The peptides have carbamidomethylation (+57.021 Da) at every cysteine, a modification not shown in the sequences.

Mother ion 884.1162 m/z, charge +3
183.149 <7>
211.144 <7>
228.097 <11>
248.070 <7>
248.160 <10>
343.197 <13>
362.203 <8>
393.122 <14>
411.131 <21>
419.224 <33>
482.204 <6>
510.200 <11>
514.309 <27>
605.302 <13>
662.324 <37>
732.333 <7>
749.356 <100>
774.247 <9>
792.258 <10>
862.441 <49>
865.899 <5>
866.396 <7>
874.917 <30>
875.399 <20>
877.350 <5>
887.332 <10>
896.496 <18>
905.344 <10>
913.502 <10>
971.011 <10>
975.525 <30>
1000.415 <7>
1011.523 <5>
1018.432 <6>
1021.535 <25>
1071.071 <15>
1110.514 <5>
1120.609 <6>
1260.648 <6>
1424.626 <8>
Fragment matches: 514.309 -> y4 | 896.496 -> y8 | 1011.523 -> y9 | 913.502 -> y17^2 | 971.011 -> y18^2 | 1021.535 -> y19^2 | 1071.071 -> y20^2 | 1120.609 -> y21^2 | 248.070 -> b2 | 411.131 -> b3 | 510.200 -> b4 | 393.122 -> b3-18 | 482.204 -> a4
Possible sequences:
1) CSYVVTN[+0.9840]GLGVNVFKDPVADPNKR (confidence 85%)
Theoretical neutral mass: 2649.3221 Da; Error: +1.8 ppm; Bond coverage: 9 of 23; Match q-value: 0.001; From protein: Nicotinamide phosphoribosyltransferase (Nampt, Q99KQ4); Location: 401-424; Neutral mass: 2649.327 Da

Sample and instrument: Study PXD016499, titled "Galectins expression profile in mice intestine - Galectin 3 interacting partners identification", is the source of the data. The sample derives from Mus musculus. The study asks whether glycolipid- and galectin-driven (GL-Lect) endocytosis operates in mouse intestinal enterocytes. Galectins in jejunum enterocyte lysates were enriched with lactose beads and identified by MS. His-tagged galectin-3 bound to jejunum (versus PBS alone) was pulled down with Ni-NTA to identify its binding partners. The sample: strain: C57BL/6; material: jejunum enterocytes. The protease used was trypsin. Precursor fragmentation: HCD.